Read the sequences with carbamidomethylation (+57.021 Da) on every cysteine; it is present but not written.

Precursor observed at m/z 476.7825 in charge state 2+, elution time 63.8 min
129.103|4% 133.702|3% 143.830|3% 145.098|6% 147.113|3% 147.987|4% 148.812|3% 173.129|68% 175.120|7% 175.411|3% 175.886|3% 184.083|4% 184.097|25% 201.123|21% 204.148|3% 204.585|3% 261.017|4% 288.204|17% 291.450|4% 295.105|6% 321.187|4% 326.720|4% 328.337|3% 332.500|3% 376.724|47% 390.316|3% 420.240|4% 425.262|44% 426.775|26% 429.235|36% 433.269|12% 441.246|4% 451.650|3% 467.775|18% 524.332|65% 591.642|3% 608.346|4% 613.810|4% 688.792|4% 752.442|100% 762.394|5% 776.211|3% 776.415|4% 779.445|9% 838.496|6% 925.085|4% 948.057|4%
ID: SIK[Succinyl]VHLR
Estimated probability: 0.90
Calculated mass: 951.5502 Da; Precursor mass error: +0.3 ppm; Share of listed intensity explained: 70%; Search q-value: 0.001; From protein: Rotenone-insensitive NADH-ubiquinone oxidoreductase, mitochondrial (NDI1, P32340); Observed mass: 951.550 Da
Peak assignments:
129.103|4%(?) 133.702|3%(?) 143.830|3%(?) 145.098|6%(?) 147.113|3%(?) 147.987|4%(?) 148.812|3%(?) 173.129|68%(a2) 175.120|7%(y1) 175.411|3%(?) 175.886|3%(?) 184.083|4%(?) 184.097|25%(?) 201.123|21%(b2) 204.148|3%(?) 204.585|3%(?) 261.017|4%(?) 288.204|17%(y2) 291.450|4%(?) 295.105|6%(?) 321.187|4%(?) 326.720|4%(?) 328.337|3%(?) 332.500|3%(?) 376.724|47%(y5++) 390.316|3%(?) 420.240|4%(?) 425.262|44%(y3) 426.775|26%(?) 429.235|36%(b3) 433.269|12%(y6++) 441.246|4%(?) 451.650|3%(?) 467.775|18%(parent-H2O++) 524.332|65%(y4) 591.642|3%(?) 608.346|4%(?) 613.810|4%(?) 688.792|4%(?) 752.442|100%(y5) 762.394|5%(?) 776.211|3%(?) 776.415|4%(?) 779.445|9%(?) 838.496|6%(?) 925.085|4%(?) 948.057|4%(?)

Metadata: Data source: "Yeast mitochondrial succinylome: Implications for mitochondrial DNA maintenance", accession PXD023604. The sample analysed here came from Saccharomyces cerevisiae. The study maps lysine succinylation of proteins in purified mitochondria of Saccharomyces cerevisiae. Mitoplasts from wild type and an LSC1 deletion strain (succinyl-CoA ligase subunit) were analysed in biological triplicates, with anti-succinyllysine enrichment and a protein background aliquot. Digested with trypsin. Instrument = LTQ Orbitrap Elite; fragmentation = HCD.